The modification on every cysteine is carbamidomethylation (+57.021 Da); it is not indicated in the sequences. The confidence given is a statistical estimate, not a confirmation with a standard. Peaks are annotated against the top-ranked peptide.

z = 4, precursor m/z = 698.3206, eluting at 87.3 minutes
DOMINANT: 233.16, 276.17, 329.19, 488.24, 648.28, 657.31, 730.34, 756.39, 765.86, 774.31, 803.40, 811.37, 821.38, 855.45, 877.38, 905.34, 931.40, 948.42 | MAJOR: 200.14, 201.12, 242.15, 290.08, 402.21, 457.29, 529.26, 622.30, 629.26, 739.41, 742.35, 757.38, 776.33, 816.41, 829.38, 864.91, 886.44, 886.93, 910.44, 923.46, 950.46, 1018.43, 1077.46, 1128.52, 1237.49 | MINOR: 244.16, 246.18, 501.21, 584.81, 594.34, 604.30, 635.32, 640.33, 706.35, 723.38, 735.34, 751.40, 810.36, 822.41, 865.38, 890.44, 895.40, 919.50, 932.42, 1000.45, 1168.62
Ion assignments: y3 = 329.19, y4 = 457.29, y5 = 594.34, y6 = 723.38, y10(2+) = 622.30, y12(2+) = 730.34, y13(2+) = 765.86, y15(2+) = 886.93, b2 = 242.15, b6 = 774.31, b7 = 905.34, b8 = 1018.43, b20(3+) = 821.38
Leading candidate: QLDQCEMILQ[+0.9840]ASEYEDLEHKPGR
Posterior probability: 0.75
Other candidates: QLDQCEMILQASEYEDLEHKPGR isolated at M+1 (0.20)
From protein: 5'-deoxynucleotidase HDDC2 (HDDC2, Q7Z4H3) | Location: 141-163 | Taxon: Homo sapiens

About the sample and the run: The analysed material came from Homo sapiens. The sample: material: colon mucosal biopsy (sigmoid colon); clinical group: healthy; treatment: RNAlater; time: 0 min before stabilization; method: label-free nanoLC-MS/MS, Q Exactive Plus, positive HCD. For digestion, trypsin was used. Fragmentation was carried out by HCD.